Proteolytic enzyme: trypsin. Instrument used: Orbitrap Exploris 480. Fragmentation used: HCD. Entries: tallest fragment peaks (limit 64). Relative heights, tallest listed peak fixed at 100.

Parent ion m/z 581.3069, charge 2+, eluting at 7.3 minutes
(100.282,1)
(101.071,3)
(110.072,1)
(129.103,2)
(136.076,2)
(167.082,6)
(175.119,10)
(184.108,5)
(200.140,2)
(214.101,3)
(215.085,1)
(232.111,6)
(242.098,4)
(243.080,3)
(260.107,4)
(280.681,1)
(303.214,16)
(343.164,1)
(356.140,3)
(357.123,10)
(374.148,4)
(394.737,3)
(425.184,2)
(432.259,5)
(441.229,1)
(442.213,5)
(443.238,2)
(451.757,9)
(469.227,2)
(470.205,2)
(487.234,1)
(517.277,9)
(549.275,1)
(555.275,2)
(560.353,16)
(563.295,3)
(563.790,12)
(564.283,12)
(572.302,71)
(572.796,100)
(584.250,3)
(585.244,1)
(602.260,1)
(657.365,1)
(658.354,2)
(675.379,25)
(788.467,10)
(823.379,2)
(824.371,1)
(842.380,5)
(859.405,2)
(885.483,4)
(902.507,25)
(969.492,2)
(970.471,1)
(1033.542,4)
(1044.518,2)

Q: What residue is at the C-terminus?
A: R, that is, arginine.

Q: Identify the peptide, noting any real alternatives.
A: {"QMNIDKEKR": "very high, 99%"}

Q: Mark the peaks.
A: a1 (101.071), y1 (175.119), a2 (232.111), b2-H2O (242.098), b2-NH3 (243.080), b2 (260.107), y4(2+) (280.681), y2 (303.214), internal NID (343.164), b3-H2O (356.140), b3-NH3 (357.123), b3 (374.148), y6(2+) (394.737), y3 (432.259), y7(2+) (451.757), b4-H2O (469.227), b4-NH3 (470.205), b4 (487.234), y8(2+) (517.277), y4 (560.353), parent-H2O(2+) (572.302), parent-NH3(2+) (572.796), b5-H2O (584.250), b5 (602.260), y5-H2O (657.365), y5-NH3 (658.354), y5 (675.379), y6 (788.467), b7-NH3 (842.380), b7 (859.405), y7-NH3 (885.483), y7 (902.507), b8-H2O (969.492), b8-NH3 (970.471), y8 (1033.542)

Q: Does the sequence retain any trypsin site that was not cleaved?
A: n = 2; after K6 and K8.

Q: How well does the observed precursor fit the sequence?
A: Calculation gives m/z 581.3059, hence an error of +1.8 ppm.